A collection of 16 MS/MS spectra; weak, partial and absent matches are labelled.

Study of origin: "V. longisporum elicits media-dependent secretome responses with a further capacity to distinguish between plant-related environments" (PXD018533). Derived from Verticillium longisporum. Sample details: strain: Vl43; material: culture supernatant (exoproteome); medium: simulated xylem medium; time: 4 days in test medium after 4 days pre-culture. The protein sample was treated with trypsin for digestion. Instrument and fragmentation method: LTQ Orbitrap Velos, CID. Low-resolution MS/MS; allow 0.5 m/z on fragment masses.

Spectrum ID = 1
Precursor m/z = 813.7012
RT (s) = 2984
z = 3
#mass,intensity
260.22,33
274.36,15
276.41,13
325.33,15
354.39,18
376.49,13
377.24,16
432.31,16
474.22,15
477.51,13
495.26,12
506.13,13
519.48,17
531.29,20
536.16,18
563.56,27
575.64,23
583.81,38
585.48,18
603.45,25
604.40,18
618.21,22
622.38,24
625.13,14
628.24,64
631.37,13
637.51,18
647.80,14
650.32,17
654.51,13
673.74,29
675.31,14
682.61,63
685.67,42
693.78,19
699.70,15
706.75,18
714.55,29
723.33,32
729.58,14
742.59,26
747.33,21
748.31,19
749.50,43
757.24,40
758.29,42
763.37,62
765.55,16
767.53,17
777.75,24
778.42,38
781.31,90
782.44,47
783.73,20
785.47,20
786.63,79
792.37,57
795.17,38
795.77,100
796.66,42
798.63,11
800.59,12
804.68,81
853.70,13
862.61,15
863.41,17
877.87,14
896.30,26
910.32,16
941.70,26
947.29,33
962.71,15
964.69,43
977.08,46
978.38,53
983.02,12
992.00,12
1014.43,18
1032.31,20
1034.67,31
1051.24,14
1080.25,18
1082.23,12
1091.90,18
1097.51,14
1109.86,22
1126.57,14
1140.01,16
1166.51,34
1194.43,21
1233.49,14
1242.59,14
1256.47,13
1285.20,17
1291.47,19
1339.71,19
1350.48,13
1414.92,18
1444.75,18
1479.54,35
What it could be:
* FGVAHIYNTYFDTM(+15.99)DTGLN(+0.98)SR 0.85
Fragment assignments: 377.24 (y3); 274.36 (y5++); 763.37 (y7); 910.32 (y8); 1126.57 (y10); 637.51 (y11++); 964.69 (y16++); 1166.51 (b10); 583.81 (b10++); 765.55 (b13++); 896.30 (b15++); 947.29 (b16++); 1032.31 (b18++)

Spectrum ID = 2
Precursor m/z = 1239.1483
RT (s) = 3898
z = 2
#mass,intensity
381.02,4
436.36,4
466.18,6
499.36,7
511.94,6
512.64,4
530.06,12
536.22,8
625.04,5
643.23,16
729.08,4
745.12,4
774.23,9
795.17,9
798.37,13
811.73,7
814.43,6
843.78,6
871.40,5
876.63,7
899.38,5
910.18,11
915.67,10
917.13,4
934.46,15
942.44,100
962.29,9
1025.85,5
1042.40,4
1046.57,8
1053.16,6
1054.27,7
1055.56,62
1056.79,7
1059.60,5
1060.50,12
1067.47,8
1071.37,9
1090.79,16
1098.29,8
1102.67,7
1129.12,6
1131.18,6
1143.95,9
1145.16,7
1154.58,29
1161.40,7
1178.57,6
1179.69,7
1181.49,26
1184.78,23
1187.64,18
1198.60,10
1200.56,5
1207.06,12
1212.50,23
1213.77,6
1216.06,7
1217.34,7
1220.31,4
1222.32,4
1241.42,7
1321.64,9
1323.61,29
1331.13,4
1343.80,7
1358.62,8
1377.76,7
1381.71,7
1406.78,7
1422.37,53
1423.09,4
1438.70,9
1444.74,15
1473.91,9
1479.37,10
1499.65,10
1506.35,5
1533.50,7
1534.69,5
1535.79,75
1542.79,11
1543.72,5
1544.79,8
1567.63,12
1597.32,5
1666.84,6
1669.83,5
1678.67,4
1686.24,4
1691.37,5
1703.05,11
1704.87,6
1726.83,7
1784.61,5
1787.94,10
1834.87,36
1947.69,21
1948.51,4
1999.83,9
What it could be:
* VDESVIPAVEGGGIVIPNPNPLSGF 0.85
Taxon: Verticillium longisporum
Fragment assignments: 942.44 (y9); 1055.56 (y10); 1154.58 (y11); 1381.71 (y14); 1438.70 (y15); 1567.63 (y16); 1666.84 (y17); 1834.87 (y19); 530.06 (b5); 643.23 (b6); 910.18 (b9); 1323.61 (b14); 1422.37 (b15); 1535.79 (b16)

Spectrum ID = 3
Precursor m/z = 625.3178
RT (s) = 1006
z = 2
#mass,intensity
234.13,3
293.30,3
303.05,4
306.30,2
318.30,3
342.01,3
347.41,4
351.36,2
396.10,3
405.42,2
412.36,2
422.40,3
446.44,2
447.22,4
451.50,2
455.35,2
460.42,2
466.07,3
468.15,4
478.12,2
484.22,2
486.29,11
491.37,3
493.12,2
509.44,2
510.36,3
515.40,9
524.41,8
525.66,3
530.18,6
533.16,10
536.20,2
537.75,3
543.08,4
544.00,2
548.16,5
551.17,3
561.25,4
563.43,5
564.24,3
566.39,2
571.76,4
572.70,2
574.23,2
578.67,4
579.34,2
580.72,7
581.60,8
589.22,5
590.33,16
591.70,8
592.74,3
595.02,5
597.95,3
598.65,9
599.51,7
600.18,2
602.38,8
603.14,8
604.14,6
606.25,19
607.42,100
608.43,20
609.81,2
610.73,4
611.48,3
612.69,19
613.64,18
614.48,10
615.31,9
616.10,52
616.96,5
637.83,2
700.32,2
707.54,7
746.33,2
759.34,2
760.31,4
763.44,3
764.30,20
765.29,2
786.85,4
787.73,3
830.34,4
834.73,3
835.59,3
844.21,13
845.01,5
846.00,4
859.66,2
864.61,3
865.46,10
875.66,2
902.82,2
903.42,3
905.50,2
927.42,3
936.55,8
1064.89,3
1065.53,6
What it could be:
* ALEATGSQ(+0.98)SGTVK 0.95
Fragment assignments: 491.37 (y5); 764.30 (y8); 865.46 (y9); 936.55 (y10); 1065.53 (y11); 533.16 (y11++); 486.29 (b5); 759.34 (b8); 903.42 (b10); 524.41 (y11-H2O++); 515.40 (a6); 616.10 (prec-H2O++); 765.29 (y8 iso1)

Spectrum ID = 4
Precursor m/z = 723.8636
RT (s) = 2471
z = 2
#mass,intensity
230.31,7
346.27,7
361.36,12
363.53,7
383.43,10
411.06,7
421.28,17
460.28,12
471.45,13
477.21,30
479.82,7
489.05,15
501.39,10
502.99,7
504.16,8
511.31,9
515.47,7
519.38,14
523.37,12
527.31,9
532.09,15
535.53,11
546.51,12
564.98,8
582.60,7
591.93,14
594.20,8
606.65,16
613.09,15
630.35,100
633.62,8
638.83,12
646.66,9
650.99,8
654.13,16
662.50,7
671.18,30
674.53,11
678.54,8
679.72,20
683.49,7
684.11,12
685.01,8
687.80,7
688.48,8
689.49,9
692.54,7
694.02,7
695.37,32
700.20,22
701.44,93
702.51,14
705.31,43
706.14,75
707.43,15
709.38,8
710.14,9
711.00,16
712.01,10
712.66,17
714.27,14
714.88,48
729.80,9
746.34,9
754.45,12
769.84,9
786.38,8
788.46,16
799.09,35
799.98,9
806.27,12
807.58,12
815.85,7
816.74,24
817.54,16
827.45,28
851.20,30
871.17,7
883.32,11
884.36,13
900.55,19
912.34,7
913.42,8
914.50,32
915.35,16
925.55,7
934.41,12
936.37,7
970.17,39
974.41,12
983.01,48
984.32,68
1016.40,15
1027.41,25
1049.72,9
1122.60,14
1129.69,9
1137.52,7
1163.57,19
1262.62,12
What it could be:
* AIVFTVDAPAN(+0.98)GDR 0.90
Fragment assignments: 630.35 (y6); 701.44 (y7); 1016.40 (y10); 1163.57 (y11); 1262.62 (y12); 688.48 (y13++); 914.50 (b9); 683.49 (y7-H2O); 714.88 (prec-H2O++); 702.51 (y7 iso1); 915.35 (b9 iso1)

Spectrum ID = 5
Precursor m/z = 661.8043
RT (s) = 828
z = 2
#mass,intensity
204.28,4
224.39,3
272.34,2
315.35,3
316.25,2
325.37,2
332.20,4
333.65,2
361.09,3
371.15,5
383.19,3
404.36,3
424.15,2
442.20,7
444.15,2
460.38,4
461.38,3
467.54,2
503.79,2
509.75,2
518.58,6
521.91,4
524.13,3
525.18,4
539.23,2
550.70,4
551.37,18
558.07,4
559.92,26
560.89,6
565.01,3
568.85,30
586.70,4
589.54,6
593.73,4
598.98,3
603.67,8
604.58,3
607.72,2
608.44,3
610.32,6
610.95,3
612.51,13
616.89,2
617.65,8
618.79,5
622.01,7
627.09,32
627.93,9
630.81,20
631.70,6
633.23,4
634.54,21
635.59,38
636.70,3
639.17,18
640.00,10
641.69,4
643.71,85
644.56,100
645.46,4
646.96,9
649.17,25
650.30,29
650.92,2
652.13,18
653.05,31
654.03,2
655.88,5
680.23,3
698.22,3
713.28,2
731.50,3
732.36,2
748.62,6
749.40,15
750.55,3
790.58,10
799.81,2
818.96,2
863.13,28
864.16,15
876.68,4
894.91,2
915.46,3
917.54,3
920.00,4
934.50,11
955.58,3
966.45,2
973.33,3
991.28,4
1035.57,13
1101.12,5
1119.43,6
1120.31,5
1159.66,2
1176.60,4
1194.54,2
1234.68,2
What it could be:
* VSTTANC(+57.02)QGAQ(+0.98)GK 0.65
* VSTTANC(+57.02)Q(+0.98)GAQGK 0.10
The site of the modification is ambiguous.
Fragment assignments (top candidate): 204.28 (y2); 404.36 (y4); 749.40 (y7); 934.50 (y9); 1035.57 (y10); 568.85 (y11++); 612.51 (y12++); 460.38 (b5); 1176.60 (b12); 917.54 (y9-NH3); 559.92 (y11-H2O++); 442.20 (b5-H2O); 653.05 (prec-H2O++); 750.55 (y7 iso1)

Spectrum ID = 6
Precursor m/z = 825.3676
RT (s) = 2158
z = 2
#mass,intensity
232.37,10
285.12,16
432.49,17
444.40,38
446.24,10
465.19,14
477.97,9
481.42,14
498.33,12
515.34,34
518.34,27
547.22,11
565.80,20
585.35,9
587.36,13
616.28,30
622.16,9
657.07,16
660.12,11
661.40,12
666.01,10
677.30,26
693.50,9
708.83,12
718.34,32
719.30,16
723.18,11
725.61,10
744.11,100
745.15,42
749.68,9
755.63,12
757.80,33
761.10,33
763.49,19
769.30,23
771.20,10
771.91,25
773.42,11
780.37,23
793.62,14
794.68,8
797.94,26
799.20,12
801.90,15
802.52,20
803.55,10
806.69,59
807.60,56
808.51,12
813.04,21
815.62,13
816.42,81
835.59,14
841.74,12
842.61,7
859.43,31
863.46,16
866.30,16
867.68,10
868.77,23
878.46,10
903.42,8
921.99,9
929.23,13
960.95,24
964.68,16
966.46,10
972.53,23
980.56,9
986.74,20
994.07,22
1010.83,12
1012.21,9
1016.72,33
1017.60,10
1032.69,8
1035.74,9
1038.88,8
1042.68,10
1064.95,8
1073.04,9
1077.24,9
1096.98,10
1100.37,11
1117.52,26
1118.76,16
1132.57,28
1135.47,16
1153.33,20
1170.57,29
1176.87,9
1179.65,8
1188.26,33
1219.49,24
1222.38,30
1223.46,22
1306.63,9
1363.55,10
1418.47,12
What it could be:
* TGQGSSSWGWTAPN(+0.98)GR 0.98
Fragment assignments: 232.37 (y2); 444.40 (y4); 515.34 (y5); 616.28 (y6); 802.52 (y7); 859.43 (y8); 1132.57 (y10); 1219.49 (y11); 1306.63 (y12); 1363.55 (y13); 518.34 (b6); 1135.47 (b11); 1418.47 (b14); 587.36 (b7-H2O); 773.42 (b8-H2O); 1117.52 (b11-H2O); 816.42 (prec-H2O++); 803.55 (y7 iso1)

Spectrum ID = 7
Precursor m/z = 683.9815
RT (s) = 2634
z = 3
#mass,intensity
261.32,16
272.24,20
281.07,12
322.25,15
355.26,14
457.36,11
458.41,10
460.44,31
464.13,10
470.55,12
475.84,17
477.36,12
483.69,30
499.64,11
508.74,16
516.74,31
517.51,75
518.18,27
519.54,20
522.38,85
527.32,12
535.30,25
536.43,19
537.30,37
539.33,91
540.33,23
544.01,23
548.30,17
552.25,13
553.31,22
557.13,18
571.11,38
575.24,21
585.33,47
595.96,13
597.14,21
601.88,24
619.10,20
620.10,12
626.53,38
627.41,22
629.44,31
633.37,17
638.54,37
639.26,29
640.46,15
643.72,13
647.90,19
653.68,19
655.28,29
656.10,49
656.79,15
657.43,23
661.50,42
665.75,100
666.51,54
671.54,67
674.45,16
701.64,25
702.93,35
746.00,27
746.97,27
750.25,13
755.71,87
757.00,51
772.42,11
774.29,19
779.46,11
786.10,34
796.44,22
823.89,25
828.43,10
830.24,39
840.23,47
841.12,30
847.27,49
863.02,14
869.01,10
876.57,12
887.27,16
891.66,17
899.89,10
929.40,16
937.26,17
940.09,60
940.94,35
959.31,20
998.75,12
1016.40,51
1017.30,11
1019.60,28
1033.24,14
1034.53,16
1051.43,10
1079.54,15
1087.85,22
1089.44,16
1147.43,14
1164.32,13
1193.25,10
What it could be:
* AVTVGEC(+57.02)LGEPYAYW(+15.99)YR 0.70
Fragment assignments: 702.93 (y4); 774.29 (y5); 937.26 (y6); 1034.53 (y7); 840.23 (y13++); 940.09 (y15++); 830.24 (b8); 887.27 (b9); 508.74 (b10++); 638.54 (b12++); 674.45 (b13++); 755.71 (b14++); 557.13 (b6 or b11++); 1016.40 (b10 or y7-H2O)

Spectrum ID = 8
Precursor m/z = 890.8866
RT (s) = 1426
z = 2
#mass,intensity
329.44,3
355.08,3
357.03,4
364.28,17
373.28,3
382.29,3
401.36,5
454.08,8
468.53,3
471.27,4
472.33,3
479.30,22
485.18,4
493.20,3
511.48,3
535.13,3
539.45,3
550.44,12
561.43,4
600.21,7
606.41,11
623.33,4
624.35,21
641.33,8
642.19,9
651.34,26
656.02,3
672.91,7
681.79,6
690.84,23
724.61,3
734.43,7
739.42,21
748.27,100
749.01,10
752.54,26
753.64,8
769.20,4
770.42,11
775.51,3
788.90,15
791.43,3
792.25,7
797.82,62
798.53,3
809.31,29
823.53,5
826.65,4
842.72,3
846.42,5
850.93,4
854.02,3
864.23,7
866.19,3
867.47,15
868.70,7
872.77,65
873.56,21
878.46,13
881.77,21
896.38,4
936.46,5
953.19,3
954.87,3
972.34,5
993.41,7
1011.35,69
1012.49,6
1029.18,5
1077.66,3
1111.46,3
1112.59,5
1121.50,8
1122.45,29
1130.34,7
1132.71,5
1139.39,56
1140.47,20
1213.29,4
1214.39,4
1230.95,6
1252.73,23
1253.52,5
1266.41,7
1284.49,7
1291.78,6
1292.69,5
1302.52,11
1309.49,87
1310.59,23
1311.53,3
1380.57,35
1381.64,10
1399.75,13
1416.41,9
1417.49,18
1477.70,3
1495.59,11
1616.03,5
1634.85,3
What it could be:
* GEVN(+0.98)AGLQDSGTTADGC(+57.02)K 0.95
Taxon: Verticillium longisporum
Fragment assignments: 364.28 (y3); 479.30 (y4); 550.44 (y5); 651.34 (y6); 809.31 (y8); 896.38 (y9); 1011.35 (y10); 1139.39 (y11); 1252.73 (y12); 1309.49 (y13); 1380.57 (y14); 690.84 (y14++); 1495.59 (y15); 748.27 (y15++); 797.82 (y16++); 642.19 (b7); 770.42 (b8); 972.34 (b10); 1130.34 (b12); 1302.52 (b14); 1417.49 (b15); 792.25 (y8-NH3); 878.46 (y9-H2O); 993.41 (y10-H2O); 1121.50 (y11-H2O); 1122.45 (y11-NH3); 1477.70 (y15-H2O); 739.42 (y15-H2O++); 788.90 (y16-H2O++); 454.08 (b5-H2O); 624.35 (b7-H2O); 867.47 (b9-H2O); 1112.59 (b12-H2O); 1214.39 (b13-NH3); 1284.49 (b14-H2O); 1399.75 (b15-H2O); 373.28 (a4); 752.54 (y7 or b8-H2O); 881.77 (prec-H2O++); 1140.47 (y11 iso1); 1310.59 (y13 iso1); 1381.64 (y14 iso1)

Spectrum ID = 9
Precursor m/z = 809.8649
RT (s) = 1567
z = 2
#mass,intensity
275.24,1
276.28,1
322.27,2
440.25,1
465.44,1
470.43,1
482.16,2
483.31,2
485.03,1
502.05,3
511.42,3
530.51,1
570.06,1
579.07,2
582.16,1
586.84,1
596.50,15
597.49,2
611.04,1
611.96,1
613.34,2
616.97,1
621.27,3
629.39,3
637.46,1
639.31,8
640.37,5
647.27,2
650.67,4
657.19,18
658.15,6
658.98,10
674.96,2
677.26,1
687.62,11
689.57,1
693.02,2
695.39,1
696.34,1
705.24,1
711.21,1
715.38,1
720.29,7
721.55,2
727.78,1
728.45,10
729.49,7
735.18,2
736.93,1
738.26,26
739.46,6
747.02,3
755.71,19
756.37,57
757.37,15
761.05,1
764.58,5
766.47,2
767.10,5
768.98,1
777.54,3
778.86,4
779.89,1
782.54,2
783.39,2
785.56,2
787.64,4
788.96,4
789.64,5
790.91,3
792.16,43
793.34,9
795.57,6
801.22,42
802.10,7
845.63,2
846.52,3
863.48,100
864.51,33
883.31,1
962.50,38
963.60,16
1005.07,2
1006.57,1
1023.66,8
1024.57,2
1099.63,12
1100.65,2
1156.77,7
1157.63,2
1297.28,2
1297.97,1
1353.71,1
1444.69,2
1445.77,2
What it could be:
* SGTGC(+57.02)GHVGPINC(+57.02)FR 0.99
Fragment assignments: 322.27 (y2); 596.50 (y4); 863.48 (y7); 962.50 (y8); 1099.63 (y9); 1156.77 (y10); 658.98 (y11++); 687.62 (y12++); 657.19 (b7); 756.37 (b8); 1023.66 (b11); 1444.69 (b14); 846.52 (y7-NH3); 502.05 (b6-H2O); 639.31 (b7-H2O); 795.57 (b9-H2O); 629.39 (a7); 728.45 (a8); 738.26 (b8-H2O or y13++); 801.22 (prec-H2O++); 597.49 (y4 iso1); 640.37 (b7-H2O iso1); 658.15 (b7 iso1); 757.37 (b8 iso1); 864.51 (y7 iso1); 963.60 (y8 iso1); 1024.57 (b11 iso1); 1100.65 (y9 iso1); 1157.63 (y10 iso1); 1445.77 (b14 iso1)

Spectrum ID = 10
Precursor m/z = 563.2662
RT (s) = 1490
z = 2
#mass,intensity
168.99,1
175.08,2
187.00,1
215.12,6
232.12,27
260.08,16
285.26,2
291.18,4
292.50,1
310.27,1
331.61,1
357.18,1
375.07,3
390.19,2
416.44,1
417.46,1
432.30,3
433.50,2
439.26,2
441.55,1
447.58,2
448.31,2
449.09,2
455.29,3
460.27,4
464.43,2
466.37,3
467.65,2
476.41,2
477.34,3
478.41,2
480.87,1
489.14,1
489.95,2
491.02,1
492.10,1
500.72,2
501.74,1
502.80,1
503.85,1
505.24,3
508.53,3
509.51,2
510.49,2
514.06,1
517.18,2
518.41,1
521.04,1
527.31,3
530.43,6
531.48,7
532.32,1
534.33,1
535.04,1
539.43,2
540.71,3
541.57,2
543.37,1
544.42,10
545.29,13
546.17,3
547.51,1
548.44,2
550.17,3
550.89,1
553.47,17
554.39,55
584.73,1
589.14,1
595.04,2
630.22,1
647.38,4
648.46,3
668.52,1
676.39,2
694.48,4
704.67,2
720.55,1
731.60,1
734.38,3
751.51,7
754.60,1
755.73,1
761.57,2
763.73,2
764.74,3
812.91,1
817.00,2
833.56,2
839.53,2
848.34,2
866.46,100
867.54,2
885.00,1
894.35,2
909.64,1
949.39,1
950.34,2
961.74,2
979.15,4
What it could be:
* C(+57.02)VN(+0.98)GYAEAIK 0.99
Fragment assignments: 460.27 (y4); 531.48 (y5); 694.48 (y6); 751.51 (y7); 866.46 (y8); 375.07 (b3); 432.30 (b4); 734.38 (y7-NH3); 232.12 (a2); 260.08 (b2 or y2); 554.39 (prec-H2O++); 532.32 (y5 iso1); 867.54 (y8 iso1)

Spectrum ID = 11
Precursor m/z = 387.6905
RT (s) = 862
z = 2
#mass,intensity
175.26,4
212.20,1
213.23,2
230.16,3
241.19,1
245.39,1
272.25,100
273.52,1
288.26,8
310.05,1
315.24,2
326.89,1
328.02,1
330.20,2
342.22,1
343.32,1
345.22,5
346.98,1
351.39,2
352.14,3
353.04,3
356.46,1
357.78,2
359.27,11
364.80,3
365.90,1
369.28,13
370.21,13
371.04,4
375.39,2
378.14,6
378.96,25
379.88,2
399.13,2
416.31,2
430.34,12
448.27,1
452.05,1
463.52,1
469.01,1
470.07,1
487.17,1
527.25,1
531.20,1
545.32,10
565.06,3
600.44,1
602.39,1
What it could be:
* N(+0.98)NDAAIR 0.60
* NN(+0.98)DAAIR 0.40
The site of the modification is ambiguous.
Fragment assignments (top candidate): 175.26 (y1); 288.26 (y2); 359.27 (y3); 430.34 (y4); 545.32 (y5); 230.16 (b2); 345.22 (b3); 399.13 (b4-NH3); 378.96 (prec-H2O++)

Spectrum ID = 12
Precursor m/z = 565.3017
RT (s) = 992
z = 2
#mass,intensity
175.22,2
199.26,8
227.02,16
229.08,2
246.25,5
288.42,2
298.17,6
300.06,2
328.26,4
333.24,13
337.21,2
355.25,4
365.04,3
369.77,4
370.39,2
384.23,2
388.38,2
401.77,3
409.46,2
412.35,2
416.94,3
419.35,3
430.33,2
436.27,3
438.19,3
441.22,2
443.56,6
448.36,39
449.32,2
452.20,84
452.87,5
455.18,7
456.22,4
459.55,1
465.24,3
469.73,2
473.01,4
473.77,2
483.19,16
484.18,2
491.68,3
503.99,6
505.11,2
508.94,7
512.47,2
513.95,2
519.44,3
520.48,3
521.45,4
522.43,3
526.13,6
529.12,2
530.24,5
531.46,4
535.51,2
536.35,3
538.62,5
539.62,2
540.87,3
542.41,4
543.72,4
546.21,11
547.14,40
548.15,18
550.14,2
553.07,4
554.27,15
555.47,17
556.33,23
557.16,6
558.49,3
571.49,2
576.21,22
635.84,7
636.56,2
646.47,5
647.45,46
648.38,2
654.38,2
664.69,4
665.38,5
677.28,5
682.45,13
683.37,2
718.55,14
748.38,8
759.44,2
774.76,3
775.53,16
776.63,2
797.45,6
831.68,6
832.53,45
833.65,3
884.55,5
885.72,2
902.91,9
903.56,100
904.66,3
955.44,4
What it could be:
* LIAGGAAQN(+0.98)SAR 0.95
Fragment assignments: 175.22 (y1); 246.25 (y2); 333.24 (y3); 448.36 (y4); 576.21 (y5); 647.45 (y6); 718.55 (y7); 775.53 (y8); 832.53 (y9); 903.56 (y10); 452.20 (y10++); 227.02 (b2); 298.17 (b3); 355.25 (b4); 412.35 (b5); 483.19 (b6); 554.27 (b7); 682.45 (b8); 797.45 (b9); 884.55 (b10); 955.44 (b11); 536.35 (b7-H2O); 665.38 (b8-NH3); 199.26 (a2); 556.33 (prec-H2O++); 449.32 (y4 iso1); 484.18 (b6 iso1); 648.38 (y6 iso1); 683.37 (b8 iso1); 776.63 (y8 iso1); 833.65 (y9 iso1); 885.72 (b10 iso1); 904.66 (y10 iso1)

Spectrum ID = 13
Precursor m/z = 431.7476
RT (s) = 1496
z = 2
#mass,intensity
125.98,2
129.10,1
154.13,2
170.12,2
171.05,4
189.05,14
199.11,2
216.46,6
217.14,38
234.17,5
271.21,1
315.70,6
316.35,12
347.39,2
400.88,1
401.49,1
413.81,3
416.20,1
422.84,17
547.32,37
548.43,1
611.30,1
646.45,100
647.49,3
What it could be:
* SQ(+0.98)VISLSK 0.98
Fragment assignments: 234.17 (y2); 547.32 (y5); 646.45 (y6); 217.14 (b2); 316.35 (b3); 199.11 (b2-H2O); 189.05 (a2); 422.84 (prec-H2O++); 548.43 (y5 iso1); 647.49 (y6 iso1)

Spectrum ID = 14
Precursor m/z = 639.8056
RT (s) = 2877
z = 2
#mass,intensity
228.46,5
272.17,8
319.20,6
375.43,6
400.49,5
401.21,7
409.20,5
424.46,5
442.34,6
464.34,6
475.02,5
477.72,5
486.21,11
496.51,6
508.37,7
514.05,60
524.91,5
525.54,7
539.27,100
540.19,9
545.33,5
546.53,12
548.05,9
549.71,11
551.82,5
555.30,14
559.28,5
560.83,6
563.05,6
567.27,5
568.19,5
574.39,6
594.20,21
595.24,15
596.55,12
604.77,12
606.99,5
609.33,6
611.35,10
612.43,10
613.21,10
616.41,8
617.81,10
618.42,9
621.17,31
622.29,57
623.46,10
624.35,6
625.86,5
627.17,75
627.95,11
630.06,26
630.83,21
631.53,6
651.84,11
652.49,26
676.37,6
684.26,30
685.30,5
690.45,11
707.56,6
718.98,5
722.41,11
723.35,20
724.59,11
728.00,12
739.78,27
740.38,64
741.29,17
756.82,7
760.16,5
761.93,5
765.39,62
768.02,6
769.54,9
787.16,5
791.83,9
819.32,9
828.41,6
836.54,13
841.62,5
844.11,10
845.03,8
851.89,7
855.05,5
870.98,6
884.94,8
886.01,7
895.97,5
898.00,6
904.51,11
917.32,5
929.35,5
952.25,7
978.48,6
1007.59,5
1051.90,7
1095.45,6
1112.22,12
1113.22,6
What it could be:
* C(+57.02)Q(-17.03)EILIDNYK 0.90
Fragment assignments: 539.27 (y4); 652.49 (y5); 765.39 (y6); 1007.59 (y8); 272.17 (b2); 401.21 (b3); 514.05 (b4); 627.17 (b5); 740.38 (b6); 609.33 (b5-H2O); 722.41 (b6-H2O); 723.35 (b6-NH3); 486.21 (a4); 540.19 (y4 iso1); 741.29 (b6 iso1)

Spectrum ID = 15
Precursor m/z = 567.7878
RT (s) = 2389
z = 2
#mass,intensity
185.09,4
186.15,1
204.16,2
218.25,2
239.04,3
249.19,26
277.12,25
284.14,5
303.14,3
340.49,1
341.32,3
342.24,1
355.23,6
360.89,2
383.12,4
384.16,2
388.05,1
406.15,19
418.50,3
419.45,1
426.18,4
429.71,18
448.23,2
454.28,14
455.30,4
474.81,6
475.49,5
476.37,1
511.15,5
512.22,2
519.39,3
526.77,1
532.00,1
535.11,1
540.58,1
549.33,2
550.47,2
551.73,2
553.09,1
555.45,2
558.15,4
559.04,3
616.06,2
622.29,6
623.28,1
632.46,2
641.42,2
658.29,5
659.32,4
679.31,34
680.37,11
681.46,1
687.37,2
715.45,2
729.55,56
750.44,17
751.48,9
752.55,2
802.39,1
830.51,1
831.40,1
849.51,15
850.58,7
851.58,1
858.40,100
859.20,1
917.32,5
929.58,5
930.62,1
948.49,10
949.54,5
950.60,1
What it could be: not identified

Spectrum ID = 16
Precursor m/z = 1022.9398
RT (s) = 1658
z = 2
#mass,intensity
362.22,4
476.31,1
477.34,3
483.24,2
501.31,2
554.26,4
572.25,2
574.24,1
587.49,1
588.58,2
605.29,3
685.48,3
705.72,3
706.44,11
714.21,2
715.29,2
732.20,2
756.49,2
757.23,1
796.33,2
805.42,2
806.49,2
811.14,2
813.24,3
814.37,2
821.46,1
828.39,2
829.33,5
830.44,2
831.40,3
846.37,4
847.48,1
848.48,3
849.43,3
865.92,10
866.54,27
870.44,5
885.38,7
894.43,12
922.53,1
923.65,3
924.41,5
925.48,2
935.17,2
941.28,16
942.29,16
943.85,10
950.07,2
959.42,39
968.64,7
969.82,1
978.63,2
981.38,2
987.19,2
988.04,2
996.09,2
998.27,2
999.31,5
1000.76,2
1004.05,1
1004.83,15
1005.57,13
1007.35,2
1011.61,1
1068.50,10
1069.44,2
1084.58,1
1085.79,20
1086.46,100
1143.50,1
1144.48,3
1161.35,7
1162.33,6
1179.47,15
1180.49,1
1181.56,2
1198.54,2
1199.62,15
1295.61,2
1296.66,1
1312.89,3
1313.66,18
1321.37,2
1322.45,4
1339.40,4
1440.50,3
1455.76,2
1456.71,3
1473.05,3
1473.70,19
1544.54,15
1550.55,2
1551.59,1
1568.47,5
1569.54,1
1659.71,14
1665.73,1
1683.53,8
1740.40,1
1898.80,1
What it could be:
* ASVQDAC(+57.02)NIGYC(+57.02)TQN(+0.98)GGTK 0.95
* ASVQDAC(+57.02)NIGYC(+57.02)TQ(+0.98)NGGTK 0.05
The site of the modification is ambiguous.
Fragment assignments (top candidate): 362.22 (y4); 477.34 (y5); 605.29 (y6); 706.44 (y7); 866.54 (y8); 1086.46 (y10); 1199.62 (y11); 1313.66 (y12); 1473.70 (y13); 1544.54 (y14); 1659.71 (y15); 894.43 (y16++); 943.85 (y17++); 501.31 (b5); 732.20 (b7); 846.37 (b8); 959.42 (b9); 1179.47 (b11); 1339.40 (b12); 1440.50 (b13); 1683.53 (b15); 848.48 (y8-H2O); 849.43 (y8-NH3); 1068.50 (y10-H2O); 1455.76 (y13-H2O); 1456.71 (y13-NH3); 483.24 (b5-H2O); 554.26 (b6-H2O); 829.33 (b8-NH3); 941.28 (b9-H2O); 942.29 (b9-NH3); 998.27 (b10-H2O); 999.31 (b10-NH3); 1161.35 (b11-H2O); 1322.45 (b12-NH3); 1550.55 (b14-H2O); 830.44 (b8-NH3 iso1); 847.48 (b8 iso1); 1162.33 (b11-H2O iso1); 1180.49 (b11 iso1)